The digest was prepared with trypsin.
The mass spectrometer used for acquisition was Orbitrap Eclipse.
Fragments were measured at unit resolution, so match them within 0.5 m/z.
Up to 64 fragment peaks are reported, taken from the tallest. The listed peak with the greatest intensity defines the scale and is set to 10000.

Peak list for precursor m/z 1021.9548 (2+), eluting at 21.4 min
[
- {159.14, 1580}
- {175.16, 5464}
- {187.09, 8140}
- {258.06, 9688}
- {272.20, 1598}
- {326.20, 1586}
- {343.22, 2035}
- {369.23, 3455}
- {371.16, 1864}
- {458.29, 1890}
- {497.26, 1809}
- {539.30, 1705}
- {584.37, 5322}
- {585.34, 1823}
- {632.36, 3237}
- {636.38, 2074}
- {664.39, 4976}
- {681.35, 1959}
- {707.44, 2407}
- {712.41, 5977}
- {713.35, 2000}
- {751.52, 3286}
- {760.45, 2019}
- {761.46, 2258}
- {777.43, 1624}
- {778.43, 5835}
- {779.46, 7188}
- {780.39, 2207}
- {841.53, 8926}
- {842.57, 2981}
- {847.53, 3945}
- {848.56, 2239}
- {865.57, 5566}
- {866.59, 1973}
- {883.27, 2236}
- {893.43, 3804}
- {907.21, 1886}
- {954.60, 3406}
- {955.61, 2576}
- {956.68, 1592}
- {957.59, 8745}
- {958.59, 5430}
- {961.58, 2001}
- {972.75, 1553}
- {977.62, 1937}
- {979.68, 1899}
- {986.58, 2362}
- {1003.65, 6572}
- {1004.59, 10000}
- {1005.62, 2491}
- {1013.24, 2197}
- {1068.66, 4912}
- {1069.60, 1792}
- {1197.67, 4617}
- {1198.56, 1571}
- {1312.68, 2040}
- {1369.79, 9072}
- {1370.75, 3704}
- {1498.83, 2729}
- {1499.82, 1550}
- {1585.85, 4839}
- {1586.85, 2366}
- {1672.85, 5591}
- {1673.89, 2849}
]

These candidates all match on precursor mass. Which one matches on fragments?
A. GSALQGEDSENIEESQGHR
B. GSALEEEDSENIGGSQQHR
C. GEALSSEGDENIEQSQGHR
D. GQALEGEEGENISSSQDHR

The answer is C. Ion matches (b and y): 10 for A, 5 for B, 19 for C and 3 for D.

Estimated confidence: confident, 99%
Fragment matches:
ion	m/z
b3+	258.06
y12+	1369.79
y7+	841.53
b2+	187.09
y6+	712.41
y15+	1672.85
y1+	175.16
y5+	584.37
y9+	1068.66
y14+	1585.85
y10+	1197.67
y16++	893.43
y12+ isotope	1370.75
y3+	369.23
y8+	954.60
y7+ isotope	842.57
y15+ isotope	1673.89
y13+	1498.83
y8+ isotope	955.61
y14+ isotope	1586.85
precursor-H2O++	1013.24
y11+	1312.68
a4+	343.22
b5+	458.29
b4+	371.16
y5+ isotope	585.34
y4+	497.26
y9+ isotope	1069.60
a2+	159.14
y10+ isotope	1198.56
y13+ isotope	1499.82